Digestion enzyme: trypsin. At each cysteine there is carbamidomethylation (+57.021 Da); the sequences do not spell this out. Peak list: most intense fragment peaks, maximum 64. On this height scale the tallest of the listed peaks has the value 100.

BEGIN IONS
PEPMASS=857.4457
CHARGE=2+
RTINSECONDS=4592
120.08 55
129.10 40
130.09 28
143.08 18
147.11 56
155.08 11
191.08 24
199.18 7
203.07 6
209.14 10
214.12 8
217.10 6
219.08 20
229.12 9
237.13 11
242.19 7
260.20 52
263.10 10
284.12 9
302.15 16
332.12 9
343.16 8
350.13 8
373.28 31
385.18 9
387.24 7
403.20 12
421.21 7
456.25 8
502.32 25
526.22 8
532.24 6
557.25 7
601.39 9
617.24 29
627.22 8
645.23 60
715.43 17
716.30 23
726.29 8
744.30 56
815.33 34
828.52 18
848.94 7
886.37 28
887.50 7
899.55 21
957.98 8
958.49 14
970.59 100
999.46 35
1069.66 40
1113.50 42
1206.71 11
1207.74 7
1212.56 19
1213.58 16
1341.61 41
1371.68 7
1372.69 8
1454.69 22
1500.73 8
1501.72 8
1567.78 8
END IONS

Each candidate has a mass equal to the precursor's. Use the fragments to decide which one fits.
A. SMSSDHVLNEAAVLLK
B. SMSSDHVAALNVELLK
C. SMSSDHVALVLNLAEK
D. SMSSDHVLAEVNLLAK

SMSSDHVAALNVELLK, listed as B.

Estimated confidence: 99%
Marked peaks: 147.11 = y1, 260.20 = y2, 373.28 = y3, 502.32 = y4, 601.39 = y5, 715.43 = y6, 828.52 = y7, 899.55 = y8, 970.59 = y9, 1069.66 = y10, 219.08 = b2, 645.23 = b6, 744.30 = b7, 815.33 = b8, 886.37 = b9, 999.46 = b10, 1113.50 = b11, 557.25 = b11 2+, 1212.56 = b12, 1341.61 = b13, 1454.69 = b14, 1567.78 = b15, 129.10 = y1-H2O, 130.09 = y1-NH3, 242.19 = y2-H2O, 627.22 = b6-H2O, 726.29 = b7-H2O, 191.08 = a2, 617.24 = a6, 716.30 = a7, 143.08 = internal-AA, 203.07 = internal-SD, 209.14 = internal-HV-CO, 214.12 = internal-NV, 229.12 = internal-VE, 237.13 = internal-HV, 343.16 = internal-NVE, 456.25 = internal-LNVE